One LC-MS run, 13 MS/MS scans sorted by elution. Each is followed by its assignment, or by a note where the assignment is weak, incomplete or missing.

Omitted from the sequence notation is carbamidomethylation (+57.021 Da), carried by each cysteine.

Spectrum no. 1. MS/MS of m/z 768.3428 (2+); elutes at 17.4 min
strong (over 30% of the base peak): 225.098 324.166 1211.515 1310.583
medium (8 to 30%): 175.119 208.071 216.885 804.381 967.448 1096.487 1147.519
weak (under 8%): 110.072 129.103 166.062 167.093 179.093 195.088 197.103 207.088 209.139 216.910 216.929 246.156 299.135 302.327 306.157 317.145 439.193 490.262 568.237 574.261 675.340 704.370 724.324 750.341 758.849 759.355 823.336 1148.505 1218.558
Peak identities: 175.119 [y1 +R] | 490.262 [y4 +SVE] | 675.340 [y6 +NA] | 804.381 [y7 +E] | 967.448 [y8 +Y] | 1096.487 [y9 +E] | 1211.515 [y10 +D] | 1310.583 [y11 +V] | 724.324 [y12^2+ +H] | 225.098 [b2 +SH] | 324.166 [b3 +V] | 439.193 [b4 +D] | 568.237 [b5 +E] | 207.088 [b2-H2O] | 306.157 [b3-H2O] | 197.103 [a2] | 110.072 [Imm-H]
Call: SHVDEYENASVER picked at isotope +1 - firm
Measured neutral mass: 1534.671 Da (M+1 peak)

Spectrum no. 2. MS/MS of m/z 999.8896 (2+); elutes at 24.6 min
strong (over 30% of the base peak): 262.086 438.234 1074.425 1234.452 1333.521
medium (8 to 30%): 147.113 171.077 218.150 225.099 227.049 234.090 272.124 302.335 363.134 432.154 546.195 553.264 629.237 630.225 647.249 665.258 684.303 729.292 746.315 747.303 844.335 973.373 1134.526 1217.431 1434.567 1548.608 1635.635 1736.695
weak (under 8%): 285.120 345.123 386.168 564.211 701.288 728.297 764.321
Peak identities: 147.113 [y1 +K] | 218.150 [y2 +A] | 438.234 [y4 +GY] | 553.264 [y5 +D] | 684.303 [y6 +M] | 844.335 [y7 +C] | 973.373 [y8 +E] | 1074.425 [y9 +T] | 1234.452 [y10 +C] | 1333.521 [y11 +V] | 1434.567 [y12 +T] | 1548.608 [y13 +N] | 1635.635 [y14 +S] | 1736.695 [y15 +T] | 262.086 [b2 +TC] | 363.134 [b3 +T] | 564.211 [b5 +SN] | 665.258 [b6 +T] | 764.321 [b7 +V] | 1217.431 [y10-NH3] | 345.123 [b3-H2O] | 432.154 [b4-H2O] | 546.195 [b5-H2O] | 647.249 [b6-H2O] | 746.315 [b7-H2O] | 747.303 [b7-NH3] | 234.090 [a2]
Call: TCTSNTVCTECMDGYAK picked at isotope +1 - firm
Measured neutral mass: 1997.765 Da (M+1 peak)

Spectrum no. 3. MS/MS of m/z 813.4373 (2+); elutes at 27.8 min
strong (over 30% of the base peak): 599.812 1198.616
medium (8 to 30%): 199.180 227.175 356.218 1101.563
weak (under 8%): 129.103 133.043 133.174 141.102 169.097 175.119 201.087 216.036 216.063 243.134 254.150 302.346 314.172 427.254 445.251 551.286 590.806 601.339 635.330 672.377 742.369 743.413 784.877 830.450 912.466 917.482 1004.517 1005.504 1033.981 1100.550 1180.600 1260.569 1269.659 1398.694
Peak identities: 175.119 [y1 +R] | 445.251 [y4 +AQA] | 601.339 [y6 +GV] | 672.377 [y7 +A] | 743.413 [y8 +A] | 830.450 [y9 +S] | 917.482 [y10 +S] | 1004.517 [y11 +S] | 1101.563 [y12 +P] | 551.286 [y12^2+] | 1198.616 [y13 +P] | 599.812 [y13^2+] | 1269.659 [y14 +A] | 635.330 [y14^2+] | 1398.694 [y15 +E] | 227.175 [b2 +IL] | 356.218 [b3 +E] | 427.254 [b4 +A] | 590.806 [y13-H2O^2+] | 199.180 [a2] | 141.102 [int(AP-CO)] | 169.097 [int(AP)] | 201.087 [int(EA)] | 243.134 [int(LE)] | 314.172 [int(LEA)]
Call: ILEAPPSSSAAGVAQAR picked at isotope +1 - firm
Measured neutral mass: 1624.860 Da (M+1 peak)

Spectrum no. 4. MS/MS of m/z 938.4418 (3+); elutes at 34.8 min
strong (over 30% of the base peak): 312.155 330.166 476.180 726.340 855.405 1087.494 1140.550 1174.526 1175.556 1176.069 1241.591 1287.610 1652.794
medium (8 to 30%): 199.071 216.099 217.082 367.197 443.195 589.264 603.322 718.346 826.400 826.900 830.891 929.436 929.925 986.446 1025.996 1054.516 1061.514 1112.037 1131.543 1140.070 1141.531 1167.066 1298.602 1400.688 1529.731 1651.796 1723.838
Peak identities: 726.340 [y6] | 1054.516 [y9 +NTI] | 1298.602 [y11 +Q(+0.98)D] | 1652.794 [y14 +PEK] | 826.900 [y14^2+] | 1723.838 [y15 +A] | 1025.996 [y18^2+ +AQQ] | 1061.514 [y19^2+ +A] | 1112.037 [y20^2+ +T] | 1140.550 [y21^2+ +G] | 1176.069 [y22^2+ +A] | 1241.591 [y23^2+ +M] | 217.082 [b2 +ES] | 330.166 [b3 +L] | 589.264 [b6 +MAG] | 1131.543 [y21-H2O^2+] | 1167.066 [y22-H2O^2+] | 199.071 [b2-H2O] | 312.155 [b3-H2O] | 443.195 [b4-H2O] | 1141.531 [b12-H2O] | 216.099 [int(NT)]
Call: ESLMAGTAAQQAPEKQ(+0.98)DNTISTFTDR picked at isotope +2 - fair
Measured neutral mass: 2812.304 Da (M+2 peak)

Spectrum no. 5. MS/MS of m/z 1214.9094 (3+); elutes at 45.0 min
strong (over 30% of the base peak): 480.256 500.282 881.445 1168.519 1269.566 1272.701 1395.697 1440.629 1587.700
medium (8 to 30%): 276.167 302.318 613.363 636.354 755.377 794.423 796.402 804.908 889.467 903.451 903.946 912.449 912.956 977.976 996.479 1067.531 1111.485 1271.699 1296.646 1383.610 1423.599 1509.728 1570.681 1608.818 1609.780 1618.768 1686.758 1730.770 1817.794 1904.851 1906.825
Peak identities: 276.167 [y2 +TR] | 480.256 [y4 +GF] | 636.354 [y6 +GV] | 794.423 [y8 +GT] | 881.445 [y9 +S] | 996.479 [y10 +D] | 1111.485 [y11 +D] | 1168.519 [y12 +G] | 1269.566 [y13 +T] | 1383.610 [y14 +N] | 1440.629 [y15 +G] | 1587.700 [y16 +F] | 1686.758 [y17 +V] | 1817.794 [y18 +M] | 1904.851 [y19 +S] | 1067.531 [b9] | 1296.646 [b12 +GTA] | 1395.697 [b13 +V] | 1509.728 [b14 +N] | 755.377 [b14^2+] | 1608.818 [b15 +V] | 804.908 [b15^2+] | 912.449 [b17^2+ +QS] | 977.976 [b18^2+ +M] | 1423.599 [y15-NH3] | 1570.681 [y16-NH3] | 796.402 [b15-NH3^2+] | 903.451 [b17-H2O^2+] | 903.946 [b17-NH3^2+] | 912.956 [b17^2+ isotope]
Call: TLNKLDHNMGTAVNVQSMVFGNTGDDSGTGVGFTR picked at isotope +2 - firm
Measured neutral mass: 3641.706 Da (M+2 peak)

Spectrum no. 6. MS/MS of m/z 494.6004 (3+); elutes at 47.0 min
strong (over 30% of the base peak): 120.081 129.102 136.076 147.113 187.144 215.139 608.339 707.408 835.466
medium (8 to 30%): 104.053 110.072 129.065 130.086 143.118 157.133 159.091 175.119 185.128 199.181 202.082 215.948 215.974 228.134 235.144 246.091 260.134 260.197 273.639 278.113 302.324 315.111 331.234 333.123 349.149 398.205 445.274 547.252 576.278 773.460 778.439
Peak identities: 147.113 [y1 +K] | 260.197 [y2 +L] | 331.234 [y3 +A] | 445.274 [y4 +N] | 608.339 [y5 +Y] | 707.408 [y6 +V] | 778.439 [y7 +A] | 835.466 [y8 +G] | 215.139 [b2 +TL] | 547.252 [b5 +MNS] | 129.102 [y1-H2O] | 130.086 [y1-NH3] | 187.144 [a2] | 129.065 [int(GA)] | 157.133 [int(AL-CO)] | 185.128 [int(AL)] | 202.082 [int(NS)] | 228.134 [int(VGA)] | 246.091 [int(MN)] | 278.113 [int(YN)] | 315.111 [int(MNS-H2O)] | 333.123 [int(MNS)] | 349.149 [int(YNA)] | 104.053 [Imm-M] | 136.076 [Imm-Y]
Call: TLMNSVGAVYNALK picked at isotope +1 - firm
Measured neutral mass: 1480.779 Da (M+1 peak)

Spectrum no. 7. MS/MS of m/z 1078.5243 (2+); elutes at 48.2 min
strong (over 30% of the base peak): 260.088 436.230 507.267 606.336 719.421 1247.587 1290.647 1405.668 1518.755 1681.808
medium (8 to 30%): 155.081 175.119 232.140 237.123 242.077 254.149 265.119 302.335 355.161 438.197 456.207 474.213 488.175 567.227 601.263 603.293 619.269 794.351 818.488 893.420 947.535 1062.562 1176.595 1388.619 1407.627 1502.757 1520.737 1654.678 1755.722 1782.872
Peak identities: 175.119 [y1 +R] | 232.140 [y2 +G] | 436.230 [y4 +GF] | 507.267 [y5 +A] | 606.336 [y6 +V] | 719.421 [y7 +L] | 818.488 [y8 +V] | 947.535 [y9 +E] | 1062.562 [y10 +D] | 1176.595 [y11 +N] | 1290.647 [y12 +N] | 1405.668 [y13 +D] | 1518.755 [y14 +I] | 1681.808 [y15 +Y] | 1782.872 [y16 +T] | 260.088 [b3 +DGS] | 242.077 [b3-H2O] | 355.161 [b4-H2O] | 456.207 [b5-H2O] | 619.269 [b6-H2O] | 237.123 [int(TY-CO)] | 265.119 [int(TY)]
Call: DGSITYIDNNDEVLVAGFGR picked at isotope +1 - firm
Measured neutral mass: 2155.034 Da (M+1 peak)

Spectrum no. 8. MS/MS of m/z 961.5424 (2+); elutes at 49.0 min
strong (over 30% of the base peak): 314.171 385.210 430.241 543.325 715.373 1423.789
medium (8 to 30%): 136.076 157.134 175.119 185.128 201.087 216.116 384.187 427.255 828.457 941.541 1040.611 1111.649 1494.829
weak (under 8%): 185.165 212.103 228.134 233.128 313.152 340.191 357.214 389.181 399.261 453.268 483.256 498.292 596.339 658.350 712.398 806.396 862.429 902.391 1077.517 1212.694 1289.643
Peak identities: 175.119 [y1 +R] | 430.241 [y4 +PAS] | 543.325 [y5 +I] | 658.350 [y6 +D] | 715.373 [y7 +G] | 828.457 [y8 +L] | 941.541 [y9 +L] | 1040.611 [y10 +V] | 1111.649 [y11 +A] | 1212.694 [y12 +T] | 1423.789 [y14 +PN] | 712.398 [y14^2+] | 1494.829 [y15 +A] | 185.128 [b2 +IA] | 314.171 [b3 +E] | 427.255 [b4 +I] | 498.292 [b5 +A] | 157.134 [a2] | 399.261 [a4] | 201.087 [int(AE)] | 212.103 [int(PN)] | 313.152 [int(PNT)] | 384.187 [int(APNT)] | 385.210 [int(AEIA)] | 483.256 [int(PNTAV)] | 596.339 [int(PNTAVL)]
Call: IAEIAPNTAVLLGDIPASR picked at isotope +1 - firm
Measured neutral mass: 1921.070 Da (M+1 peak)

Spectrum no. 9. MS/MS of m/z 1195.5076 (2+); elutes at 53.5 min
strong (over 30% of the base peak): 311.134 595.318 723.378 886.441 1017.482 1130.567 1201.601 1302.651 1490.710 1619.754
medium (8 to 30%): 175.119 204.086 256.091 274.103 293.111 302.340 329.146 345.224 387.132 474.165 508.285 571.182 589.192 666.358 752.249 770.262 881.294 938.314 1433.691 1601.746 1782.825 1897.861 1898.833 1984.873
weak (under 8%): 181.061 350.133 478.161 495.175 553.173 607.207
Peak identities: 175.119 [y1 +R] | 345.224 [y3 +GL] | 508.285 [y4 +Y] | 595.318 [y5 +S] | 666.358 [y6 +A] | 723.378 [y7 +G] | 886.441 [y8 +Y] | 1017.482 [y9 +M] | 1130.567 [y10 +L] | 1201.601 [y11 +A] | 1302.651 [y12 +T] | 1433.691 [y13 +M] | 1490.710 [y14 +G] | 1619.754 [y15 +E] | 1782.825 [y16 +Y] | 1897.861 [y17 +D] | 1984.873 [y18 +S] | 274.103 [b3 +ESG] | 607.207 [b6 +MSD] | 770.262 [b7 +Y] | 1601.746 [y15-H2O] | 256.091 [b3-H2O] | 387.132 [b4-H2O] | 474.165 [b5-H2O] | 589.192 [b6-H2O] | 752.249 [b7-H2O] | 881.294 [b8-H2O] | 938.314 [b9-H2O] | 293.111 [int(YE)] | 350.133 [int(YEG)] | 495.175 [int(SDYE)]
Call: ESGMSDYEGMTALMYGASYGLR picked at isotope +1 - firm
Measured neutral mass: 2389.001 Da (M+1 peak)

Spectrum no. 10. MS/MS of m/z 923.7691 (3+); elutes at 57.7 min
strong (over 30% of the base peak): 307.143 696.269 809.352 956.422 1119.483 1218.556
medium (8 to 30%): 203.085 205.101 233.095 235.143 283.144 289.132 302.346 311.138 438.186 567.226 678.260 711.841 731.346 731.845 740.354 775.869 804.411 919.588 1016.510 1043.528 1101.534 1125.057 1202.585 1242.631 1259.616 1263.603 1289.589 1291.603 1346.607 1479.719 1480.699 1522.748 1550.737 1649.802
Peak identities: 307.143 [y2 +CK] | 438.186 [y3 +M] | 567.226 [y4 +E] | 696.269 [y5 +E] | 809.352 [y6 +L] | 956.422 [y7 +F] | 1119.483 [y8 +Y] | 1218.556 [y9 +V] | 1289.589 [y10 +A] | 1346.607 [y11 +G] | 1291.603 [y23^2+] | 804.411 [b7] | 1202.585 [b11] | 1259.616 [b12 +G] | 711.841 [b13^2+ +Y] | 740.354 [b14^2+ +G] | 1550.737 [b15 +A] | 775.869 [b15^2+] | 1649.802 [b16 +V] | 289.132 [y2-H2O] | 678.260 [y5-H2O] | 731.346 [b14-H2O^2+] | 731.845 [b14-NH3^2+] | 1522.748 [a15] | 283.144 [int(YF-CO)] | 311.138 [int(YF)]
Call: WGGSFIRPEATGYGAVYFLEEMCK picked at isotope +1 - firm
Measured neutral mass: 2768.285 Da (M+1 peak)

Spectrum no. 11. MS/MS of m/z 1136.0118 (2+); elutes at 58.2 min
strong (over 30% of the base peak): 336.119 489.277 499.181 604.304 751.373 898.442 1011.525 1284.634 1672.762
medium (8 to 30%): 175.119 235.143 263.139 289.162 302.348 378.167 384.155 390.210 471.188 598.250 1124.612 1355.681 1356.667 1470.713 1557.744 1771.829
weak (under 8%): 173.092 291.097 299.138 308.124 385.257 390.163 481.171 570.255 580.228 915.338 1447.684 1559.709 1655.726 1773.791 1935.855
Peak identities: 175.119 [y1 +R] | 289.162 [y2 +N] | 390.210 [y3 +T] | 489.277 [y4 +V] | 604.304 [y5 +D] | 751.373 [y6 +F] | 898.442 [y7 +F] | 1011.525 [y8 +L] | 1124.612 [y9 +L] | 1284.634 [y10 +C] | 1355.681 [y11 +A] | 1470.713 [y12 +D] | 1557.744 [y13 +S] | 1672.762 [y14 +D] | 1771.829 [y15 +V] | 336.119 [b3 +DGY] | 499.181 [b4 +Y] | 598.250 [b5 +V] | 915.338 [b8 +DSD] | 1655.726 [y14-NH3] | 481.171 [b4-H2O] | 308.124 [a3] | 471.188 [a4] | 570.255 [a5] | 235.143 [int(YV-CO)] | 263.139 [int(YV)] | 378.167 [int(YVD)] | 384.155 [int(GYY)]
Call: DGYYVDSDACLLFFDVTNR picked at isotope +1 - firm
Measured neutral mass: 2270.009 Da (M+1 peak)

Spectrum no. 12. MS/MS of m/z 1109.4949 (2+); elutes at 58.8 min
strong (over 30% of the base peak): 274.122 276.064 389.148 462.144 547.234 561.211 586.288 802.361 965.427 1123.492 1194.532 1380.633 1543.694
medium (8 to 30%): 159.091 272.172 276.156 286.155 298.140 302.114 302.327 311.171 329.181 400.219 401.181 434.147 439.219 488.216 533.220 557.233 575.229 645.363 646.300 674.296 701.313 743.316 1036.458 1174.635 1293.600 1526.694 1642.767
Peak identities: 276.156 [y2 +EK] | 439.219 [y3 +Y] | 586.288 [y4 +F] | 701.313 [y5 +D] | 802.361 [y6 +T] | 965.427 [y7 +Y] | 1036.458 [y8 +A] | 1123.492 [y9 +S] | 1194.532 [y10 +A] | 1293.600 [y11 +V] | 1380.633 [y12 +S] | 1543.694 [y13 +Y] | 1642.767 [y14 +V] | 274.122 [b2 +IC] | 389.148 [b3 +D] | 575.229 [b4 +W] | 674.296 [b5 +V] | 547.234 [a4] | 646.300 [a5] | 276.064 [int(CD)] | 286.155 [int(WV)] | 302.114 [int(DW)] | 329.181 [int(VASA)] | 401.181 [int(DWV)] | 462.144 [int(CDW)] | 561.211 [int(CDWV)] | 159.091 [Imm-W]
Call: ICDWVYSVASAYTDFYEK picked at isotope +1 - firm
Measured neutral mass: 2216.975 Da (M+1 peak)

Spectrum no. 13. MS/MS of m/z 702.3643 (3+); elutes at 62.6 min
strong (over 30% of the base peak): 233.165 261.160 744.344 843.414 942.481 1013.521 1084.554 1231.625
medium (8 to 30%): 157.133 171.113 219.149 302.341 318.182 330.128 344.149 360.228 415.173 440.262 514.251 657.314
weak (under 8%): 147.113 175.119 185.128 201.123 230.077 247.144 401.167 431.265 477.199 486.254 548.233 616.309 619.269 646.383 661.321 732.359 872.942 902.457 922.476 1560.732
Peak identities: 147.113 [y1 +K] | 440.262 [y4 +HGV] | 657.314 [y6 +GC] | 744.344 [y7 +S] | 843.414 [y8 +V] | 942.481 [y9 +V] | 1013.521 [y10 +A] | 1084.554 [y11 +A] | 1231.625 [y12 +F] | 872.942 [y17^2+] | 922.476 [y18^2+ +V] | 261.160 [b2 +LF] | 360.228 [b3 +V] | 431.265 [b4 +A] | 233.165 [a2] | 157.133 [int(AL-CO)] | 171.113 [int(VA)] | 185.128 [int(AL)] | 219.149 [int(FV-CO)] | 247.144 [int(FV)] | 318.182 [int(FVA)] | 330.128 [int(DDV)] | 477.199 [int(DDVF)]
Call: LFVALDDVFAAVVSGCHGVK picked at isotope +1 - good
Measured neutral mass: 2104.071 Da (M+1 peak)

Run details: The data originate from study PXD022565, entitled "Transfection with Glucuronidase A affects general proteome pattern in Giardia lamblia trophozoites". The sample was taken from Giardia duodenalis assemblage B. The sample: strain: WBC6; material: trophozoites; genotype: wild type (untransfected); medium: modified TYI-S-33. Proteolytic enzyme: trypsin. Which instrument and fragmentation? Q Exactive HF and HCD.